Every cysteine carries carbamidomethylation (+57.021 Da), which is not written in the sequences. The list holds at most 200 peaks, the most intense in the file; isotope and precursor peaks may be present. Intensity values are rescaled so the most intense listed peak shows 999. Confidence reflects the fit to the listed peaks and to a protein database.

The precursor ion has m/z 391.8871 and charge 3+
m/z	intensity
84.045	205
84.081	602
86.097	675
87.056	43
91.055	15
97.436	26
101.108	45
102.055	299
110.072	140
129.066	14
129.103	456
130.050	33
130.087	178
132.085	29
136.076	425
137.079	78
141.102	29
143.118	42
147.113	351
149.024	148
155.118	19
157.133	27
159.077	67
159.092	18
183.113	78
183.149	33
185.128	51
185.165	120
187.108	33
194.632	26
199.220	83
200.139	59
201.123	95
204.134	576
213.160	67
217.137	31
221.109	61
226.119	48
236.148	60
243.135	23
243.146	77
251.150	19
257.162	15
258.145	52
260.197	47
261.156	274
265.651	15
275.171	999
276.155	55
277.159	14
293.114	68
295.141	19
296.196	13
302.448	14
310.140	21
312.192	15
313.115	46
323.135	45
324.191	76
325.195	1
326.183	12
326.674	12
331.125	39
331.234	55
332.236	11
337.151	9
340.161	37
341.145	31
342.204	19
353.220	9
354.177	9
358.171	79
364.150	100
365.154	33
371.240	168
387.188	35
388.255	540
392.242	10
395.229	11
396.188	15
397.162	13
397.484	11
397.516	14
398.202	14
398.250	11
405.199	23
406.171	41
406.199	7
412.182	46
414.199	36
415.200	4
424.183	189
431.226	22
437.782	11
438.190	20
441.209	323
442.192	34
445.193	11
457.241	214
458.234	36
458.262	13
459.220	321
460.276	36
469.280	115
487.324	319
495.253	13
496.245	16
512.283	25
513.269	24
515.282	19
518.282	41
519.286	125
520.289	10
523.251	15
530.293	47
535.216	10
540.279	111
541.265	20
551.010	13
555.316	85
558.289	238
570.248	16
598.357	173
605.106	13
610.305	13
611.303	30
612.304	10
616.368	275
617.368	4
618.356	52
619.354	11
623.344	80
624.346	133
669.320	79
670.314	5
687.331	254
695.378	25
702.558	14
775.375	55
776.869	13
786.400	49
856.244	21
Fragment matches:
y1 +K 147.11
y2 +G 204.13
y3 +A 275.17
y4 +I 388.26
y4(2+) 194.63
y5 +V 487.32
y6 +E 616.37
b2 +KN 243.15
b3 +D 358.17
b4 +T 459.22
b5 +V 558.29
b6 +E 687.33
b7 +V 786.40
y1-H2O 129.10
y1-NH3 130.09
y2-NH3 187.11
y3-H2O 257.16
y3-NH3 258.15
y6-H2O 598.36
b2-NH3 226.12
b3-H2O 340.16
b3-NH3 341.15
b4-H2O 441.21
b4-NH3 442.19
b4-H2O(2+) 221.11
b5-H2O 540.28
b5-NH3 541.27
b6-H2O 669.32
a1 101.11
a4 431.23
a5 530.29
int. AG 129.07
int. IA-CO 157.13
int. TV-H2O 183.11
int. IA 185.13
int. VI-CO 185.17
int. TV 201.12
int. VI 213.16
int. NDT-H2O 313.12
int. EVI-H2O 324.19
int. NDT 331.13
int. EVI 342.20
int. DTVE 445.19
immonium E-H2O 84.05
immonium K-NH3 84.08
immonium L/I 86.10
immonium N 87.06
immonium E 102.06
int. EVI-H2O isotope 325.20
y6 isotope 617.37
Best candidate: KNDTVEVIAGK, 0.99
Mods: none | Calculated monoisotopic mass: 1172.6401 Da | Precursor error: -0.5 ppm | Backbone bonds with an ion: 9 of 10 | Neutral mass: 1172.639 Da

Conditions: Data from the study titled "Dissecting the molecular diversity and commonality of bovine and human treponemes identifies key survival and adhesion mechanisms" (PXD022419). Sample details: organism: Treponema phagedenis; material: cell pellet. The protease used was trypsin. Data acquired on Q Exactive.